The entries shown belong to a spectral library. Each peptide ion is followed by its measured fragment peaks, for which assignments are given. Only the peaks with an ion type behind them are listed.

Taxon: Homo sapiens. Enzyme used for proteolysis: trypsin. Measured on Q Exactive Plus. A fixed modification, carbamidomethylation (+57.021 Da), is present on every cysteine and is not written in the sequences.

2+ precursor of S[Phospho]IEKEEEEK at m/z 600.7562
129.102	32	y1-H2O
130.086	15	y1-NH3
147.112	22	y1
183.112	12	b2-H3PO4
253.092	2	a2
258.145	21	y2-H2O
276.154	15	y2
312.155	12	b3-H3PO4
387.186	7	y3-H2O
405.197	3	y3
440.251	7	b4-H3PO4
451.706	9	y7-H2O(2+)
516.231	10	y4-H2O
534.240	8	y4
551.766	100	precursor-H3PO4(2+)
569.292	7	b5-H3PO4
645.273	9	y5-H2O
663.280	20	y5
698.331	8	b6-H3PO4
791.375	20	y6
827.375	15	b7-H3PO4
920.413	13	y7
Estimated confidence: almost certain